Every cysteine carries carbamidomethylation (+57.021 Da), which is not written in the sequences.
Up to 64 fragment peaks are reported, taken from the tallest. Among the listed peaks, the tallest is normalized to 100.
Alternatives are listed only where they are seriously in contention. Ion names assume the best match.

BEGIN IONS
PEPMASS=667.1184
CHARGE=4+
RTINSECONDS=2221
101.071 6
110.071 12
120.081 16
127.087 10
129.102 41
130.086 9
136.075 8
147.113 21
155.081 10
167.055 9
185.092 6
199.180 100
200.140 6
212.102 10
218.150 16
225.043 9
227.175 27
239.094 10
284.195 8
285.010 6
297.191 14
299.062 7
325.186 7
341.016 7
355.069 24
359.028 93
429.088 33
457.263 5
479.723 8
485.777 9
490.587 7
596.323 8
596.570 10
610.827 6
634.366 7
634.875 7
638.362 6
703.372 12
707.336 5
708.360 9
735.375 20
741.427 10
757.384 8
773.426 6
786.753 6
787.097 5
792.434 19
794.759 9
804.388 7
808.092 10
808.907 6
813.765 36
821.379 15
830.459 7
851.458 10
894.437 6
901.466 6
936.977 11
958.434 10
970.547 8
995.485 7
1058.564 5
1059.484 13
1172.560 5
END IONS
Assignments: y1 +K at 147.113, y2 +A at 218.150, y6 at 707.336, y7 +N at 821.379, y8 +H at 958.434, y8²⁺ at 479.723, y9 +T at 1059.484, y10 +L at 1172.560, y13²⁺ +PSL at 735.375, y13³⁺ at 490.587, y14²⁺ +F at 808.907, y16²⁺ +GK at 901.466, y17²⁺ +A at 936.977, y22³⁺ at 794.759, y22⁴⁺ at 596.323, y23³⁺ +G at 813.765, y24³⁺ +L at 851.458, b2 +IL at 227.175, b3 +G at 284.195, y1-H2O at 129.102, y1-NH3 at 130.086, y2-H2O at 200.140, y7-CH4SO at 757.384, y8-CH4SO at 894.437, y9-CH4SO at 995.485, y13-CH4SO²⁺ at 703.372, a2 at 199.180, internal GP-CO at 127.087, internal GP at 155.081, internal PS at 185.092, internal GPG at 212.102, internal LGPG at 325.186, imm H at 110.071, imm F at 120.081, y22⁴⁺+i at 596.570
Proposed sequence: ILGPGLNKAGKFPSLLTHNENM[Oxidation]VAK
Match confidence: very strong, 99%
Could also be: none found
Monoisotopic mass: 2664.4421 Da
Precursor error: +0.9 ppm
Share of listed intensity explained: 59%
Bond coverage: 14 of 24
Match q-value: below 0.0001
Source protein: Large ribosomal subunit protein uL1 (RPL10A, P62906)
Position in protein: 123-147
Neutral mass: 2664.444 Da
Residues whose order the peaks leave open: P4-K8, G10-K11, P13-L15, E20-V23

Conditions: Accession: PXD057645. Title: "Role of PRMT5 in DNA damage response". Species: Homo sapiens. The study examines PRMT5, a symmetric arginine dimethyltransferase, and its interacting nuclear and mitochondrial proteins in human cells, and evaluates arginine methylation of these partners. The protease used was trypsin. Spectra from Orbitrap Exploris 240, fragmentation method HCD.